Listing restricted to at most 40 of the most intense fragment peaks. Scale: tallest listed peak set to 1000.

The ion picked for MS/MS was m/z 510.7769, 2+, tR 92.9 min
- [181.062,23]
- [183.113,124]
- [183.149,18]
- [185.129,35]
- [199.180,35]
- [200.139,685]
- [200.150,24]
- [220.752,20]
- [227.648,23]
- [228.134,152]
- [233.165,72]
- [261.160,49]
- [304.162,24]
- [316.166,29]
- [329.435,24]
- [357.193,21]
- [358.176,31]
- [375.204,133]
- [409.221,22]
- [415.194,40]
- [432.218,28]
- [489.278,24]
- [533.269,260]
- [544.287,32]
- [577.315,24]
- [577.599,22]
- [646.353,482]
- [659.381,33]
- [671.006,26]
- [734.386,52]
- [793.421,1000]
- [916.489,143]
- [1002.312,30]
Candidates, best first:
#1 NLFLTQER, firm, 99%
Molecular formula: C45H73N13O14
Matched intensity: 80%
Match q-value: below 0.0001
Taxon: Chlorobaculum tepidum
Neutral mass: 1019.539 Da
Peak annotations: 793.421 = y6, 200.139 = a2, 646.353 = y5, 533.269 = y4, 228.134 = b2, 375.204 = b3, 233.165 = int LF-CO, 261.160 = int LF, 415.194 = y3-NH3, 358.176 = b3-NH3, 432.218 = y3, 304.162 = y2, 357.193 = b3-H2O

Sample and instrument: Organism of origin: Chlorobaculum tepidum TLS. Sample details: material: whole cell lysate; time: 40 hours post incubation. The digest was prepared with trypsin. The technique used to fragment the peptides was HCD.